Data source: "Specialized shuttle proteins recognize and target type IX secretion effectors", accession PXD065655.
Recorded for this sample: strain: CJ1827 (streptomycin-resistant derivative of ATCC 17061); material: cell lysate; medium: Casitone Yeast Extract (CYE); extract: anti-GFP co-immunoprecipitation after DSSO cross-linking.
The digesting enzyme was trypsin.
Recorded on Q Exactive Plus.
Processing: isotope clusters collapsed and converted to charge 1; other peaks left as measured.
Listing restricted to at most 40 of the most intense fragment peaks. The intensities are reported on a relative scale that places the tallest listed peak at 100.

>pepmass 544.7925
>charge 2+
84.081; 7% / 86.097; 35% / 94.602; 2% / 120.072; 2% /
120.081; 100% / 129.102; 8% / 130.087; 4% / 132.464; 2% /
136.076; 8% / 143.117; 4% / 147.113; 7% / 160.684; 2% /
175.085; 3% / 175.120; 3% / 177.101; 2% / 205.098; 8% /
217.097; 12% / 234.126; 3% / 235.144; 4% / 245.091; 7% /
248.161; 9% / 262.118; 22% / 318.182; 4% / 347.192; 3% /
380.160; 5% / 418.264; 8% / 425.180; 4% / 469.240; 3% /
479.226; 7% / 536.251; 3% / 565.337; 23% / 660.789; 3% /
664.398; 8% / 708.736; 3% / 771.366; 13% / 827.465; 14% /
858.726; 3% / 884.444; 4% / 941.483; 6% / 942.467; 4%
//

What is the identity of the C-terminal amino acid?
K, lysine.

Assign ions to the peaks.
147.113 y1 +K, 248.161 y2 +T, 418.264 y4 +GI, 565.337 y5 +F, 664.398 y6 +V, 827.465 y7 +Y, 262.118 b2 +FN, 425.180 b3 +Y, 942.467 b8, 129.102 y1-H2O, 130.087 y1-NH3, 245.091 b2-NH3, 234.126 a2, 177.101 int. FG-CO, 205.098 int. FG, 318.182 int. FGI, 84.081 imm. K-NH3, 86.097 imm. L/I, 120.081 imm. F, 136.076 imm. Y

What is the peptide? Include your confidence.
1) FNYVFGITK: very strong